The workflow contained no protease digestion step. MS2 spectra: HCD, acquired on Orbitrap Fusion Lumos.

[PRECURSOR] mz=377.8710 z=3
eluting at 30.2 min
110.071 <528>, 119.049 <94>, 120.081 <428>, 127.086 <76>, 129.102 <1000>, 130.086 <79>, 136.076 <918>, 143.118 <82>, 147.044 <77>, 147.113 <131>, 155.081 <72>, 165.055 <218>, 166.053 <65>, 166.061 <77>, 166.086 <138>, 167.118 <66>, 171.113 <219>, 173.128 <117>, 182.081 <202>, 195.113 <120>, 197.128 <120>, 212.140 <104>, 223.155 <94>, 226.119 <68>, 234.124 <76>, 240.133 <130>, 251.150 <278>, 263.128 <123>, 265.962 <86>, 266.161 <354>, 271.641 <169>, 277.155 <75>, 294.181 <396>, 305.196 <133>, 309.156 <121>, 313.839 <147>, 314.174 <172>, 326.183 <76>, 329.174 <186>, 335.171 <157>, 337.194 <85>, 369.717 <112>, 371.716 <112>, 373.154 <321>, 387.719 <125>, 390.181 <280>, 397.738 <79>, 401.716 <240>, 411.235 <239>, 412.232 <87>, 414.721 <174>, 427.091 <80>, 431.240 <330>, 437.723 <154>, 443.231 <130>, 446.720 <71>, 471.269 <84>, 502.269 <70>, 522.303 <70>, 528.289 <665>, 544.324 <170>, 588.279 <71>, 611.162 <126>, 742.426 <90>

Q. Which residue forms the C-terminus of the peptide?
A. Phenylalanine, F.

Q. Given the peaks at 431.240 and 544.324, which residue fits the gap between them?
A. The step is 113.084; leucine or isoleucine (L/I) has residue mass 113.084 and matches it.

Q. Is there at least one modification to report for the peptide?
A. Yes: oxidation on M2.

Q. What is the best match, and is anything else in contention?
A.
- KM[Oxidation]NPTIHKF | 99%

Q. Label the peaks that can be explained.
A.
m/z 110.071: immonium H
m/z 120.081: immonium F
m/z 166.086: y1
m/z 212.140: b2-CH4SO
m/z 277.155: y2-NH3
m/z 294.181: y2
m/z 326.183: b3-CH4SO
m/z 335.171: y8³⁺
m/z 371.716: y6²⁺
m/z 373.154: b3-NH3
m/z 390.181: b3
m/z 431.240: y3
m/z 544.324: y4
m/z 588.279: b5
m/z 742.426: y6